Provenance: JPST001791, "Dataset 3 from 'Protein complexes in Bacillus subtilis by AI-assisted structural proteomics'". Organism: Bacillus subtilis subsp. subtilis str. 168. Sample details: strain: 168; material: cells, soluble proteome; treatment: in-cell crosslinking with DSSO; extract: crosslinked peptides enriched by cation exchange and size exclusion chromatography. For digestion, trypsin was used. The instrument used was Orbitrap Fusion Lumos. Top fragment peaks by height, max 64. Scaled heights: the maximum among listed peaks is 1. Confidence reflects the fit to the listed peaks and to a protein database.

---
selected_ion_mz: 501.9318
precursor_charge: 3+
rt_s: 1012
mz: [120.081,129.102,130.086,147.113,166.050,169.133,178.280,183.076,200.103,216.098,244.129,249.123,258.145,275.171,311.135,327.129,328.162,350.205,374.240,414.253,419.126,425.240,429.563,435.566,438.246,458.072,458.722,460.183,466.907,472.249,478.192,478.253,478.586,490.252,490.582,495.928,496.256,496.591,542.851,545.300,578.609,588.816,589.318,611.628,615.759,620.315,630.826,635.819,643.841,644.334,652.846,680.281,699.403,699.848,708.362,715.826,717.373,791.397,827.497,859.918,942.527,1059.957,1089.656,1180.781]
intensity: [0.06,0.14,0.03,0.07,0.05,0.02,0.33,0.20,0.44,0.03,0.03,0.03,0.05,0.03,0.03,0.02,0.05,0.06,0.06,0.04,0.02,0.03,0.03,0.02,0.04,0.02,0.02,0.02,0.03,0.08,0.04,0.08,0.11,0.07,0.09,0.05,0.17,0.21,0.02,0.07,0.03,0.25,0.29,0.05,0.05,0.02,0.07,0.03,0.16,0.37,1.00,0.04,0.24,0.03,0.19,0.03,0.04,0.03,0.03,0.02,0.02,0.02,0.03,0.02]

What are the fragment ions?
120.081,imm F
129.102,y1-H2O
130.086,y1-NH3
147.113,y1
183.076,b2-NH3
200.103,b2
216.098,int QS
244.129,int DK
258.145,y2-NH3
275.171,y2
311.135,b3-NH3
328.162,b3
350.205,y6++
374.240,y3
414.253,y7++
425.240,int PVEV
435.566,y11+++
478.192,int QSFD
478.253,y12+++
478.586,y12+++ isotope
495.928,precursor-H2O+++
496.256,precursor-NH3+++
496.591,precursor-NH3+++ isotope
545.300,y9++
588.816,y10++
589.318,y10++ isotope
643.841,y11-H2O++
644.334,y11-NH3++
652.846,y11++
699.403,y6
708.362,y12-NH3++
827.497,y7
942.527,y8

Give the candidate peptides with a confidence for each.
AQQSFDKPVEVQK
Certainty: 99%